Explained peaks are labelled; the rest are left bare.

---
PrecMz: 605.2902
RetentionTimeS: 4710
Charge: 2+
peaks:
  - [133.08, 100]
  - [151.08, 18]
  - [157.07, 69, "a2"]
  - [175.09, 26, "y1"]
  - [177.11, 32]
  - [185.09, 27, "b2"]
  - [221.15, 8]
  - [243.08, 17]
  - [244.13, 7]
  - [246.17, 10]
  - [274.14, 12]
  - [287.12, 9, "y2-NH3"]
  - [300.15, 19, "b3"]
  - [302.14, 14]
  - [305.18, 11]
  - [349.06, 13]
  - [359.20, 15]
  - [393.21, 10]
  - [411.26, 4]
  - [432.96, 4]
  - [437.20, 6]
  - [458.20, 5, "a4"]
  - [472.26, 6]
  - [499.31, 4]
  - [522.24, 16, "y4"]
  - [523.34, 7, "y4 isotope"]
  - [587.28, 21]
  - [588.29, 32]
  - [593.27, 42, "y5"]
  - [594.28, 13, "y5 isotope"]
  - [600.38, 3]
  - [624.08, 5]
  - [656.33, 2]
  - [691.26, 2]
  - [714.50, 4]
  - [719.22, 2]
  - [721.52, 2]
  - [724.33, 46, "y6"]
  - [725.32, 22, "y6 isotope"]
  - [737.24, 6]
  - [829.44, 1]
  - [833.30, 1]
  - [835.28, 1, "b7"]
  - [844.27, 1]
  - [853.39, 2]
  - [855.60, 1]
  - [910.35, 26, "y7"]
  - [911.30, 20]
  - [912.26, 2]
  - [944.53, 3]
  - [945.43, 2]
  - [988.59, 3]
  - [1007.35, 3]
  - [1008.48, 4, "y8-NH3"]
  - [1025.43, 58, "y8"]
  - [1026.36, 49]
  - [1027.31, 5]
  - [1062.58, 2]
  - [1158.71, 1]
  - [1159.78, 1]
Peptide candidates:
1) AIDWMAFAER - 99%
PTMs: none
Molecular formula: C55H80N14O15S
Calculated mass: 1208.5648 Da
Precursor error: +0.8 ppm
Matched intensity: 46%
Observed mass: 1208.566 Da

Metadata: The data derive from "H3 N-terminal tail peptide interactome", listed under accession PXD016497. The sample is from Xenopus laevis. Sample conditions: material: egg extract; extract: biotinylated H3.3 N-terminal tail peptide pull-down, streptavidin beads. Protease for the digest: trypsin. MS2 spectra: HCD, acquired on Orbitrap Fusion. Fragments were measured at unit resolution, so match them within 0.5 m/z.